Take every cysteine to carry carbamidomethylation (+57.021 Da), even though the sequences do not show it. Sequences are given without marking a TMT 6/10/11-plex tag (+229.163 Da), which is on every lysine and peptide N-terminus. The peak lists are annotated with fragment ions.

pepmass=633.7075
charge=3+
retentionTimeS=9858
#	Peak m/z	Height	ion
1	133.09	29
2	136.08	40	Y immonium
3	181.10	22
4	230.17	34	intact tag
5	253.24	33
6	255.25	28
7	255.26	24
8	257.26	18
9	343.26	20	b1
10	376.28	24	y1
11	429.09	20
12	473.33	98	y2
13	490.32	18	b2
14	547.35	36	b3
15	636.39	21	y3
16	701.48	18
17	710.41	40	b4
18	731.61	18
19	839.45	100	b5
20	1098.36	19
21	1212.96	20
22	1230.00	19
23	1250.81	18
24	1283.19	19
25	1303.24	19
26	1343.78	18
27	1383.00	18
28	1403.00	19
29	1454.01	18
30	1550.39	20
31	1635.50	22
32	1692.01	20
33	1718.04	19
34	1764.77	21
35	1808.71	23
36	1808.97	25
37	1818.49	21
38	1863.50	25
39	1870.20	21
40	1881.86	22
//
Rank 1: LFGYEPTILYPK
Probability correct: 99%
Modifications: only the fixed ones | Chemical formula: C88[13C]8H145N15[15N]2O22 | Precursor mass error: +2.5 ppm | Share of listed intensity explained: 41% | Cleavages seen: 8 of 11 | Taxon: Cyprinodon variegatus | Stretches of unproven order: P6-L9

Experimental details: The sample derives from Cyprinodon variegatus. The study asks how the synthetic estrogen ethinyl estradiol changes the liver proteome of adult male sheepshead minnow. Fish were exposed to 100 ng/L ethinyl estradiol or a DMSO solvent control for 7 days. Five pools per treatment, each of three fish, were labelled in one TMT10-plex set and split into 8 fractions. Recorded for this sample: run type: fraction series; material: liver; sex: male; TMT mix: 5 ethinyl estradiol 100 ng/L pools and 5 solvent control (DMSO) pools; time: 7 days exposure. Digest: trypsin. Instrument = LTQ Orbitrap Elite.